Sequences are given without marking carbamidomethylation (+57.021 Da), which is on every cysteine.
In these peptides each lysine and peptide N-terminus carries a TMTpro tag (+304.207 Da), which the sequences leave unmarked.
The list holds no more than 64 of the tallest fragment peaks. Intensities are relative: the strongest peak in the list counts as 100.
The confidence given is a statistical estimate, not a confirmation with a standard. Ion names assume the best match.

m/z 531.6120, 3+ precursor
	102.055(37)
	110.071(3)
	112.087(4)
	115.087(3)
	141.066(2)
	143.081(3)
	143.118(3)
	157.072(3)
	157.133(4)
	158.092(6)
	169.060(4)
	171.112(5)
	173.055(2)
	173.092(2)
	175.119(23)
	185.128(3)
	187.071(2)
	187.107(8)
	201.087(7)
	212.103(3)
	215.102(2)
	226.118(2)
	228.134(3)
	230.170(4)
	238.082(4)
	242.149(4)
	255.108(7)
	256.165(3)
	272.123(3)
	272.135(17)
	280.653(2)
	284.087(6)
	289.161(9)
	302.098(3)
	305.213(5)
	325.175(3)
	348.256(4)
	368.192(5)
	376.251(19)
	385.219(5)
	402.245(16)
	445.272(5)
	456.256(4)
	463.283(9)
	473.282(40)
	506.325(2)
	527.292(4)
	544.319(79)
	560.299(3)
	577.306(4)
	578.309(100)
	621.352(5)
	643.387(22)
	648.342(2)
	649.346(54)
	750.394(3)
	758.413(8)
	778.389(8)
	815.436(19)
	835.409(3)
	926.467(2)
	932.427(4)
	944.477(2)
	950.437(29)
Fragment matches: 102.055 -> E immonium, 112.087 -> R-NH3 immonium, 115.087 -> int(AA-CO), 143.081 -> int(AA), 143.118 -> int(VA-CO), 157.133 -> int(AL-CO), 158.092 -> y1-NH3, 171.112 -> int(VA), 173.055 -> int(GD), 173.092 -> int(AE-CO), 175.119 -> y1, 185.128 -> int(AL), 187.071 -> int(DA), 187.107 -> int(DV-CO), 201.087 -> int(AE), 215.102 -> int(DV), 228.134 -> int(LN), 242.149 -> int(VAA), 256.165 -> int(AAL), 272.123 -> int(GDV), 272.135 -> y2-NH3, 284.087 -> int(EGD-H2O), 289.161 -> y2, 302.098 -> int(EGD), 305.213 -> intact tag, 348.256 -> a1, 376.251 -> b1, 385.219 -> y3-NH3, 402.245 -> y3, 445.272 -> b2-H2O, 456.256 -> y4-NH3, 463.283 -> b2, 473.282 -> y4, 527.292 -> y5-NH3, 544.319 -> y5, 560.299 -> b3-H2O, 578.309 -> b3, 621.352 -> a4, 643.387 -> y6, 649.346 -> b4, 750.394 -> a5, 758.413 -> y7, 778.389 -> b5, 815.436 -> y8, 835.409 -> b6, 926.467 -> y9-H2O, 932.427 -> b7-H2O, 944.477 -> y9, 950.437 -> b7
Ranked matches: {"ASDAEGDVAALNR": "99%"}
PTMs: only the fixed ones; Chemical formula: C59[13C]7H110N18[15N]2O25; Calculated monoisotopic mass: 1591.8127 Da; Precursor mass error: +1.0 ppm; Intensity explained: 92%; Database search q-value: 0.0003; Protein match: Isoform 2 of Tropomyosin alpha-4 chain (TPM4, P67936-2); Organism: Homo sapiens; Order not shown by the fragments: none

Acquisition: Source species: Homo sapiens. Sample conditions: strain: PC3; fraction: 18. Proteins were subjected to digestion with trypsin. Peptides were fragmented with HCD and the spectra were recorded on Q Exactive.